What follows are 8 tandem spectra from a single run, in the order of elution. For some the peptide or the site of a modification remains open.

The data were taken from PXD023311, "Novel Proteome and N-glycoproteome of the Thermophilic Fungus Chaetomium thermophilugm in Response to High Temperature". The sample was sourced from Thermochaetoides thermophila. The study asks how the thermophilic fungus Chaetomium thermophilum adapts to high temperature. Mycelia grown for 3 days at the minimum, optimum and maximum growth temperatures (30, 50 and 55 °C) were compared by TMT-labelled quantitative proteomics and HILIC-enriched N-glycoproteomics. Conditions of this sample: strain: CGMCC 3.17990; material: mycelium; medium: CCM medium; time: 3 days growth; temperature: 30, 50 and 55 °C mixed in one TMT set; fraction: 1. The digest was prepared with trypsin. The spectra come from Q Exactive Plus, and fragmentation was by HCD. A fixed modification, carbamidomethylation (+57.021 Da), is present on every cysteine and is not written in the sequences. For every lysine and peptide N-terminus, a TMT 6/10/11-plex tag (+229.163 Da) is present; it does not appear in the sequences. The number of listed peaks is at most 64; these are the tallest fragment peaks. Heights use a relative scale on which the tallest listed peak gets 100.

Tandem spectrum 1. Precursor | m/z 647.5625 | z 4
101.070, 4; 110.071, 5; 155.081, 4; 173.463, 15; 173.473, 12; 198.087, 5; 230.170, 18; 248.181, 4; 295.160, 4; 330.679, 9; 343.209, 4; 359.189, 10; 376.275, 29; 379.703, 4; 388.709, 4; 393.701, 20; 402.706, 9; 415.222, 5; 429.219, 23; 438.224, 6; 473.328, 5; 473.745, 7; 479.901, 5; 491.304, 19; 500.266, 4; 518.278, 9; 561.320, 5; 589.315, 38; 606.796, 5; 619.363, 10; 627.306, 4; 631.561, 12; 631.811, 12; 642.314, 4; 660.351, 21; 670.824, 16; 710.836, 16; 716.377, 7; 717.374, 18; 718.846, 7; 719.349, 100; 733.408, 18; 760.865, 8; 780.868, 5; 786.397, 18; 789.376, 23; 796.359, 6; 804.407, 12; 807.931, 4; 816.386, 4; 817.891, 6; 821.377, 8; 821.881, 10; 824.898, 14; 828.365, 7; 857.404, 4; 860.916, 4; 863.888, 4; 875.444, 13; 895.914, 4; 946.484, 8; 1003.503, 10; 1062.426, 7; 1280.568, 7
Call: no reliable match

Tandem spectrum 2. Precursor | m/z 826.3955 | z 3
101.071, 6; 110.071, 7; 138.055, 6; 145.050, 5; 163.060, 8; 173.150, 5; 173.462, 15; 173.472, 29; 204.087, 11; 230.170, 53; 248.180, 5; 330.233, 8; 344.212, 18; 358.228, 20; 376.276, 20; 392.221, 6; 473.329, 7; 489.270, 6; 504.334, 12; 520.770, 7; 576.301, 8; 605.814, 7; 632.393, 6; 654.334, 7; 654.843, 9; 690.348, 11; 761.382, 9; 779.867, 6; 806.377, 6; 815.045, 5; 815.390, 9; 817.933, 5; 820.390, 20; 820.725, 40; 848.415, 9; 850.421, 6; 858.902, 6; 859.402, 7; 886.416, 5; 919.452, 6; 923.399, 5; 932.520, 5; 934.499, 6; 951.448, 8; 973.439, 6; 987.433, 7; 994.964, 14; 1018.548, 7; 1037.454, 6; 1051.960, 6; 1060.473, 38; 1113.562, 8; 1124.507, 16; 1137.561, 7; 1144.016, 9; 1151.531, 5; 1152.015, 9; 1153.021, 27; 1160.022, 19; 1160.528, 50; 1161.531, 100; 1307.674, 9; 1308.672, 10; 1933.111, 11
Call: QMSNASATSGGSESGGGQQQK with a sodium ion in place of a proton (+21.982 Da) (unlocalised) (highly likely)
Organism: Chaetomium thermophilum
What each peak is:
101.071  imm(Q)
230.170  intact tag
330.233  a1
358.228  b1
376.276  y1
489.270  b2
504.334  y2
576.301  b3
632.393  y3
690.348  b4
761.382  b5
779.867  y14^2+
806.377  y15-18^2+
815.390  y15^2+
820.390  prec-18^3+
820.725  prec-17^3+
848.415  b6
858.902  y16^2+
859.402  y16^2+ iso1
919.452  b7
951.448  y18^2+
994.964  y19^2+
1018.548  y8
1051.960  y20-17^2+
1060.473  y20^2+

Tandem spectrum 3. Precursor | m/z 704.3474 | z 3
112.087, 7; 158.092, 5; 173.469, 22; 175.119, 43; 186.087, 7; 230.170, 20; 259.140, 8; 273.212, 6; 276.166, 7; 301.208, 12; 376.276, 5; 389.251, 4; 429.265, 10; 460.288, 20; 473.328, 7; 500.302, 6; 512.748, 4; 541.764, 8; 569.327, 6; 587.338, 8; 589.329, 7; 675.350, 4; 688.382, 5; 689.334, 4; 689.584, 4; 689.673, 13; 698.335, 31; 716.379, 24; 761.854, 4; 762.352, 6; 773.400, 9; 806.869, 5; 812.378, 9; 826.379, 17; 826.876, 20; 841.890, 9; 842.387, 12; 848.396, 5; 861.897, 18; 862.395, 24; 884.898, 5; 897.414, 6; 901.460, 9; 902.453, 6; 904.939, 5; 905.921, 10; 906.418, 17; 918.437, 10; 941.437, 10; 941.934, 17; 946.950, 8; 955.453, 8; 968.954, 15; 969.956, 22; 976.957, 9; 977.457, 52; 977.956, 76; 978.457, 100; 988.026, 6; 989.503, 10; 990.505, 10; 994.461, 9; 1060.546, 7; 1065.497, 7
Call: unidentified

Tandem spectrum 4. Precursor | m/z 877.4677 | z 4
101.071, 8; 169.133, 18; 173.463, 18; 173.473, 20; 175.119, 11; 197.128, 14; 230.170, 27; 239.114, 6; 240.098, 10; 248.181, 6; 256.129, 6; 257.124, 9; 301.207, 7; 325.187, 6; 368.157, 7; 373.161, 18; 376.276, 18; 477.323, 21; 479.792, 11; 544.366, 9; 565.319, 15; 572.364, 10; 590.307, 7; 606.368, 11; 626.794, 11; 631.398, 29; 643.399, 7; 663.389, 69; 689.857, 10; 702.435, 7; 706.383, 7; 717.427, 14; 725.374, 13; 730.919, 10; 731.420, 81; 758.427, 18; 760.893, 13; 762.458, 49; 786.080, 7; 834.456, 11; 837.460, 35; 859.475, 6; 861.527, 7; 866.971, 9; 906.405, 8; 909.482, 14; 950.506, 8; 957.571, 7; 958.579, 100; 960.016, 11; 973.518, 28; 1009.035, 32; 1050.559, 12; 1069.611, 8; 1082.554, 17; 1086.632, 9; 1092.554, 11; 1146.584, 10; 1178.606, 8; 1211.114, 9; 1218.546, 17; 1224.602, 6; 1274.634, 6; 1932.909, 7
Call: AVTAADTTSGKPN(deam)GSQAM(ox)QQQPVVGETK at M+1 (highly likely)
Bonds covered: 20 of 27
Organism: Chaetomium thermophilum
What each peak is:
101.071  imm(Q)
169.133  PV-28 internal
197.128  PV internal
230.170  intact tag
257.124  QQ internal
301.207  b1
325.187  QPV internal
376.276  y1
477.323  y2
479.792  y7^2+
544.366  a4
572.364  b4
606.368  y3
643.399  b5
663.389  y4
731.420  b11^2+
758.427  b6
762.458  y5
837.460  b13^2+
859.475  b7
861.527  y6
909.482  b15^2+
958.579  y7
973.518  b16^2+
1009.035  b17^2+
1069.611  y8-17
1082.554  b18^2+
1086.632  y8
1146.584  b19^2+
1274.634  b21^2+

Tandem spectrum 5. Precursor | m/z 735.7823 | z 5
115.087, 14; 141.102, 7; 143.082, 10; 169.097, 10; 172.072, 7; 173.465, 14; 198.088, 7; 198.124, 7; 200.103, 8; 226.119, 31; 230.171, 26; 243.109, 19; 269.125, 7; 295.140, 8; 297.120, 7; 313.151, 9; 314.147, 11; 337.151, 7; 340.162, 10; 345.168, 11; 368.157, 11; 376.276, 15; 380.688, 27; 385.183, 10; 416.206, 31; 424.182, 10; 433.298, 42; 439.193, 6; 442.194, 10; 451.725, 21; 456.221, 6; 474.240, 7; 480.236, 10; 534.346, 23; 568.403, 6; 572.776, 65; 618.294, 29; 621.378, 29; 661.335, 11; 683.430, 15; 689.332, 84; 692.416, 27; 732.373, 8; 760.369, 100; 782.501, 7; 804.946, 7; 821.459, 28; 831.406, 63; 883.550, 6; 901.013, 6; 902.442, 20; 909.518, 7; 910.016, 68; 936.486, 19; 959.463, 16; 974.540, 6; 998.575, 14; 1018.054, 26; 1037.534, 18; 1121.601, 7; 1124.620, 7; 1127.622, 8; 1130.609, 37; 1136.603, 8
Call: EDSGAAAAGNAAAQPQSEPLKDVTN(deam)EASTGK at M+1 (highly likely)
Bonds covered: 21 of 30
Organism: Chaetomium thermophilum
What each peak is:
115.087  AA-28 internal
143.082  AA internal
172.072  GN internal
198.124  QP-28 internal
200.103  AQ internal
226.119  QP internal
230.171  intact tag
243.109  AGN internal
295.140  PQS-18 internal
313.151  PQS internal
314.147  AAGN internal
376.276  y1
433.298  y2
442.194  PQSE internal
474.240  b2
534.346  y3
568.403  PLK internal
618.294  b4
621.378  y4
661.335  a5
683.430  PLKD internal
689.332  b5
692.416  y5
732.373  a6
760.369  b6
782.501  PLKDV internal
804.946  y11^2+
821.459  y6
831.406  b7
883.550  PLKDVT internal
901.013  y13-18^2+
902.442  b8
910.016  y13^2+
936.486  y7
959.463  b9
974.540  y14^2+
1018.054  y15^2+
1037.534  y8
1121.601  y17-18^2+
1130.609  y17^2+
1136.603  y9

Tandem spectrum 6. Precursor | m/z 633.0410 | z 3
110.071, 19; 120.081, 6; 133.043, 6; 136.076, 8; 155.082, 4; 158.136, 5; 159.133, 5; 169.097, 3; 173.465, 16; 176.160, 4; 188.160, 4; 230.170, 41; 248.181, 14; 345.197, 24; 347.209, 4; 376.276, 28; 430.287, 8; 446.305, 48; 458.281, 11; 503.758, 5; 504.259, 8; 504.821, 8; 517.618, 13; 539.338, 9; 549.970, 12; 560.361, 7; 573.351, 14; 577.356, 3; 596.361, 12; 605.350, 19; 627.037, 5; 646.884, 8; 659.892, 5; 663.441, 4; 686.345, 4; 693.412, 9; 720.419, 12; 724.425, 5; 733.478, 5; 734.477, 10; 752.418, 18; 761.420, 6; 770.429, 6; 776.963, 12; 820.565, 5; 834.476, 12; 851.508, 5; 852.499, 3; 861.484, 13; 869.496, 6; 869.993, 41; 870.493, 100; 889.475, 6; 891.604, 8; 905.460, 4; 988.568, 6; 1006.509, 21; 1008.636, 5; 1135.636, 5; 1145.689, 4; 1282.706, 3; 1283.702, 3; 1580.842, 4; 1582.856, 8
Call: DIFFHN(deam)ASKK at M+2 (more likely than not) / DIFFHNASKK at M+3 (less likely)
Organism: Chaetomium thermophilum
What each peak is (best match):
110.071  imm(H)
120.081  imm(F)
230.170  intact tag
345.197  b1
376.276  y1
430.287  a2
446.305  y4^2+
458.281  b2
577.356  a3
605.350  b3
724.425  a4
752.418  b4
820.565  y3
861.484  a5
889.475  b5
891.604  y4

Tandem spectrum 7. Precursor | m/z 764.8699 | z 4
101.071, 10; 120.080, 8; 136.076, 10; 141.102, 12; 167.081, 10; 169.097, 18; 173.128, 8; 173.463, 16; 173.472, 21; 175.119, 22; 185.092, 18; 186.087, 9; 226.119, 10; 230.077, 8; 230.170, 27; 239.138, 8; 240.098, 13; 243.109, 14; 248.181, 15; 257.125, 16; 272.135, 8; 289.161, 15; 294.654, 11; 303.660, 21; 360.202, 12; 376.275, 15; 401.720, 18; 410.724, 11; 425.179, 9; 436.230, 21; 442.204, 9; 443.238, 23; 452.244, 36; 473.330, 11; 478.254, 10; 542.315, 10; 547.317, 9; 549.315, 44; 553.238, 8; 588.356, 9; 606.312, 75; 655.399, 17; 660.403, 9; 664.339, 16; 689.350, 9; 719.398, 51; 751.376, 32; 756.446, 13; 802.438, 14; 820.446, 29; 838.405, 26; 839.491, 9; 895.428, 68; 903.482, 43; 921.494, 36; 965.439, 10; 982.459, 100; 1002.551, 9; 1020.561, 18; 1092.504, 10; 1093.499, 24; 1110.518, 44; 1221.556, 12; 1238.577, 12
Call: M(ox)TQLTTVNN(deam)QGAANQQQSGSSDLFNR (about even) / M(ox)TQLTTVN(deam)NQGAANQQQSGSSDLFNR (less likely) / M(ox)TQLTTVNNQ(deam)GAANQQQSGSSDLFNR (less likely) / M(ox)TQLTTVNNQGAANQQQSGSSDLFNR at M+1 (less likely)
What each peak is (best match):
101.071  imm(Q)
120.080  imm(F)
175.119  y1
186.087  QG internal
230.077  NN(deam) internal
230.170  intact tag
243.109  NQ internal
257.125  QQ internal
272.135  y2-17
289.161  y2
436.230  y3
442.204  ANQQ internal
478.254  b2
542.315  b3-64
549.315  y4
606.312  b3
655.399  b4-64
664.339  y5
719.398  b4
751.376  y6
756.446  b5-64
802.438  b5-18
820.446  b5
838.405  y7
895.428  y8
903.482  b6-18
921.494  b6
965.439  y9-17
982.459  y9
1002.551  b7-18
1020.561  b7
1092.504  y10-18
1093.499  y10-17
1110.518  y10
1221.556  y11-17
1238.577  y11

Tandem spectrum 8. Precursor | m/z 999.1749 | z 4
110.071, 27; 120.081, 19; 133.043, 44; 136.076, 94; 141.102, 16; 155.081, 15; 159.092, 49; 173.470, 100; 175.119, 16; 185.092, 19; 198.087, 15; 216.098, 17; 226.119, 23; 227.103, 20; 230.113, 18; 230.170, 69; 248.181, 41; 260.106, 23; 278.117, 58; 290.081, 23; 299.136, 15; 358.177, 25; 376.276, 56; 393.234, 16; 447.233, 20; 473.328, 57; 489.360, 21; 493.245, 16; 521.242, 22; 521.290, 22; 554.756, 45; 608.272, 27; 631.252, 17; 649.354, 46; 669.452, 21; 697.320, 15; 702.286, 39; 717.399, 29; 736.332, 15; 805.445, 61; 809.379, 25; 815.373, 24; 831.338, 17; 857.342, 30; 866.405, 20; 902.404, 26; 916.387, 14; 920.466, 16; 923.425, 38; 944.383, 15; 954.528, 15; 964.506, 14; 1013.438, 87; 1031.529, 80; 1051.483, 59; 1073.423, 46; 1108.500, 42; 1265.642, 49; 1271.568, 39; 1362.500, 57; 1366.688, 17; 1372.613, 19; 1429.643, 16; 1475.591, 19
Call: YQQCGGQGYTGCTQCVPGSTCQ(deam)AISPPYYSQCV at M+1 (about even) / YQQCGGQGYTGCTQ(deam)CVPGSTCQAISPPYYSQCV at M+1 (about even) / YQQCGGQGYTGCTQ(deam)CVPGSTCQ(deam)AISPPYYSQCV (less likely)
Organism: Chaetomium thermophilum
What each peak is (best match):
133.043  imm(C(cam))
136.076  imm(Y)
230.170  intact tag
260.106  y2-18
278.117  y2
358.177  PPY internal
393.234  b1
521.242  PPYY internal
521.290  b2
608.272  PPYYS internal
649.354  b3
736.332  PPYYSQ internal
809.379  b4
866.405  b5
916.387  y7
923.425  b6
1013.438  y8
1051.483  b7
1108.500  b8
1271.568  b9
1372.613  b10
1429.643  b11